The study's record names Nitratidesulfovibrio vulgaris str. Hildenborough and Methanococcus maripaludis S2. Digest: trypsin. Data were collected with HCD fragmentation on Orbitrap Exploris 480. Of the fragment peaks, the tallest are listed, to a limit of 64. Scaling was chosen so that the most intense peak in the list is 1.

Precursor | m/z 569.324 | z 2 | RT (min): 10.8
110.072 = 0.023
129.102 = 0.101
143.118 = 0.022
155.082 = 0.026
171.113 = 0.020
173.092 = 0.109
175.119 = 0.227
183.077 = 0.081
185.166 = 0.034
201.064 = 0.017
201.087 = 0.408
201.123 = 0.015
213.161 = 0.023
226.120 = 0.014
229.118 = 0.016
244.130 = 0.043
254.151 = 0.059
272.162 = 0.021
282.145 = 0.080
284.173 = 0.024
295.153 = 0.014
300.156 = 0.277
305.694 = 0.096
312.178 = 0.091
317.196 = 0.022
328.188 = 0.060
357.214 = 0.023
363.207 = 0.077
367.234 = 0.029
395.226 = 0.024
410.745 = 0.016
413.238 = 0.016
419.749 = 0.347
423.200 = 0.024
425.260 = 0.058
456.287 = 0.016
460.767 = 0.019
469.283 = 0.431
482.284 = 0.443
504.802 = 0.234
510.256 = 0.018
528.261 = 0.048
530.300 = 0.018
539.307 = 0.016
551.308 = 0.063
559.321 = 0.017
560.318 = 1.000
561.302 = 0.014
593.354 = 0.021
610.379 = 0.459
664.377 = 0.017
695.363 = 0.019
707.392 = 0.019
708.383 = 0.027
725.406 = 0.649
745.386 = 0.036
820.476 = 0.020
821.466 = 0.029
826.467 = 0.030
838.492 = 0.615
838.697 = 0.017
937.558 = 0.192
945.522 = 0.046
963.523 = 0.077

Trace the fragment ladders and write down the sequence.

Converting the precursor at m/z 569.324 (2+) to neutral mass gives 1136.633 Da.

Beginning at water plus a proton (19.018), read the y ions from the C-terminus:
y1 175.119: +156.101 = R
y2 312.178: +137.059 = H
y3 425.260: +113.082 = L/I
y4 482.284: +57.024 = G
y5 610.379: +128.095 = K
y6 725.406: +115.027 = D
y7 838.492: +113.086 = L/I
y8 937.558: +99.066 = V
Taking the last y ion from MH+ leaves 200.08 = a gap that fits A + E (order open)

b ions: N-terminus first, starting mass one proton (1.007):
b2 201.087: +200.080 = a gap that fits A + E, or C + P (order open)
b3 300.156: +99.069 = V
b4 413.238: +113.082 = L/I
b ion 826.467: +413.229 = a stretch of undetermined residues
b ion 963.523: +137.056 = H
Taking water and the last b ion from MH+ leaves 156.11 = R

These singly charged ions give only part of the sequence: <200.080>VLDKGLHR. Read L as L or I.

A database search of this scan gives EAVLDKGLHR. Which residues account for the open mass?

The gap of 200.080 is EA, calculated 200.080.
Total: 1136.630 Da calculated, 1136.633 Da from the precursor.

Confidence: secure, 99%
Fragment matches:
- imm(H), 110.07
- internal AV-CO, 143.12
- internal AV, 171.11
- a2, 173.09
- y1, 175.12
- b2-H2O, 183.08
- internal VL-CO, 185.17
- b2, 201.09
- internal LD-CO, 201.12
- internal VL, 213.16
- internal LD, 229.12
- internal DK, 244.13
- a3, 272.16
- b3-H2O, 282.15
- y2-NH3, 295.15
- b3, 300.16
- y5++, 305.69
- y2, 312.18
- internal VLD, 328.19
- internal LDK, 357.21
- y6++, 363.21
- b4-H2O, 395.23
- y7-H2O++, 410.75
- b4, 413.24
- y7++, 419.75
- y3, 425.26
- y8-NH3++, 460.77
- y8++, 469.28
- y4, 482.28
- y9++, 504.80
- b5-H2O, 510.26
- parent-H2O++, 560.32
- y5-NH3, 593.35
- y5, 610.38
- y6-H2O, 707.39
- y6-NH3, 708.38
- y6, 725.41
- y7-H2O, 820.48
- y7-NH3, 821.47
- b8, 826.47
- y7, 838.49
- y8, 937.56
- b9-H2O, 945.52
- b9, 963.52